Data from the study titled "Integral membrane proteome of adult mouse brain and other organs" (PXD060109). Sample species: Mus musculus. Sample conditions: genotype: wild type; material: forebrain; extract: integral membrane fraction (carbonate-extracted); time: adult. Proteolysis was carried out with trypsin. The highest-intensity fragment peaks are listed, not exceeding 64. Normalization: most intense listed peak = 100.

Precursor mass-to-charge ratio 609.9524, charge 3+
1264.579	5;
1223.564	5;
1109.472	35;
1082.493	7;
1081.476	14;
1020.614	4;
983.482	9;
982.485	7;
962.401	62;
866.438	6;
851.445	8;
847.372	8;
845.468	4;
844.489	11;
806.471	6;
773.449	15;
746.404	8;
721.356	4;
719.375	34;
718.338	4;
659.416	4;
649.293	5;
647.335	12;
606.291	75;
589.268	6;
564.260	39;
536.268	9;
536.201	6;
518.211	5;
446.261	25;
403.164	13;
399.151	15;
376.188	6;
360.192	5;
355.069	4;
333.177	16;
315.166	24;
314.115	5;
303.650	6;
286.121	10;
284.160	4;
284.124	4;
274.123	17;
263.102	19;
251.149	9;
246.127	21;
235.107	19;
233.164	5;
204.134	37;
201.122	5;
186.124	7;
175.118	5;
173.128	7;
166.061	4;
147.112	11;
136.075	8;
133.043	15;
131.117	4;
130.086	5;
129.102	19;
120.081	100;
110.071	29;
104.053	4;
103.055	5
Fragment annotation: immonium H (110.071) | immonium F (120.081) | y1-H2O (129.102) | y1-NH3 (130.086) | immonium C(cam) (133.043) | y1 (147.112) | y2-H2O (186.124) | y2 (204.134) | internal DF-CO (235.107) | internal LC(+57.02)-CO (246.127) | internal IH (251.149) | internal DF (263.102) | internal LC(+57.02) (274.123) | internal PGE (284.124) | a3 (286.121) | y5^2+ (303.650) | b3 (314.115) | y3-H2O (315.166) | y3 (333.177) | y6^2+ (360.192) | internal DFL (376.188) | internal PGED (399.151) | internal C(+57.02)LE (403.164) | y4 (446.261) | a5 (536.268) | b5 (564.260) | y5-NH3 (589.268) | y5 (606.291) | b7 (718.338) | y6 (719.375) | b8 (847.372) | y7 (866.438) | b9 (962.401) | a10 (1081.476) | b10 (1109.472) | y11 (1264.579)
Top candidate: C(+39.99)GIIHPGEDFLC(+57.02)LEGK
Chance of being right: 35%
Other contenders: C(+39.99)GILHPGEDFLC(+57.02)LEGK [35%]; something else [30%]
The I/L forms fit the peaks equally well.
Measured neutral mass: 1826.835 Da